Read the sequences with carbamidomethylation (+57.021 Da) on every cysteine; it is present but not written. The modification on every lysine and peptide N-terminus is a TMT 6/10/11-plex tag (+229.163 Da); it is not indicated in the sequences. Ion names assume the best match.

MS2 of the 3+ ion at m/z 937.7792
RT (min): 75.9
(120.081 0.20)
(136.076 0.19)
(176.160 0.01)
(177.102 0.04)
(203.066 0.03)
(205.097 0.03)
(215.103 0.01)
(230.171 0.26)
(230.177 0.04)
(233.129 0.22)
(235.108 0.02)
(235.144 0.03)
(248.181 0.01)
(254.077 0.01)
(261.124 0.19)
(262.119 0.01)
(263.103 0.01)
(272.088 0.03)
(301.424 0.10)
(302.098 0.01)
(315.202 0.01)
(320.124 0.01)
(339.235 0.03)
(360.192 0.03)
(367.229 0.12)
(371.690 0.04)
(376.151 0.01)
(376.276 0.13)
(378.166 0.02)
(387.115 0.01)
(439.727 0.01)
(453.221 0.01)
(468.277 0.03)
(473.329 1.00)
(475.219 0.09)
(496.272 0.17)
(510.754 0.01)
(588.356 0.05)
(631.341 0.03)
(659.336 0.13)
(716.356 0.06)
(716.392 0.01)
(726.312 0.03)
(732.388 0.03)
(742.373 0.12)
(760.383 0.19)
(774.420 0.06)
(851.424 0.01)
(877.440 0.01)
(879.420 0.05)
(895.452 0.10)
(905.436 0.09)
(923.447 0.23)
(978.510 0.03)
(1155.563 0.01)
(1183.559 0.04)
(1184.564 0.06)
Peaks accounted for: 120.081 F immonium; 136.076 Y immonium; 177.102 FG-CO internal; 203.066 DS internal; 205.097 FG internal; 215.103 VD internal; 230.171 cleaved tag; 233.129 YP-CO internal; 235.108 DF-CO internal; 261.124 YP internal; 262.119 GFG internal; 263.103 DF internal; 302.098 GED internal; 320.124 DFG internal; 339.235 a1; 360.192 PYV internal; 367.229 b1; 371.690 b4-H2O++; 376.276 y1; 378.166 YVD internal; 453.221 b5-H2O++; 468.277 a2; 473.329 y2; 475.219 PYVD internal; 496.272 b2; 510.754 b6++; 588.356 y3; 631.341 a3; 659.336 b3; 732.388 a4; 742.373 b4-H2O; 760.383 b4; 774.420 y5; 895.452 a5; 905.436 b5-H2O; 923.447 b5; 978.510 y7; 1155.563 a7; 1183.559 b7
Peptide call: HEYTYPYVDSSDFGFGEDPK [99%]
Modified residues: only the fixed ones | Formula: C124[13C]8H181N25[15N]2O41 | Mass error: +1.4 ppm | Explained intensity: 89% | Protein's organism: Mus musculus | Stretches of unproven order: V8-F13, G14-F15, G16-E17

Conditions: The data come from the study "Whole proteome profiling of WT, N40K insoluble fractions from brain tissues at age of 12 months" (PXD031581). Sample source (organism): Mus musculus. Insoluble proteome of hippocampus from 12-month-old wild-type and N40K transgenic mice (splicing-related Alzheimer's disease model) was profiled to find protein changes in insoluble fractions. Samples were TMT-multiplexed and fractionated by basic pH reverse-phase chromatography before LC-MS/MS. Enzyme used for proteolysis: trypsin. Instrument: Q Exactive HF; fragmentation: HCD.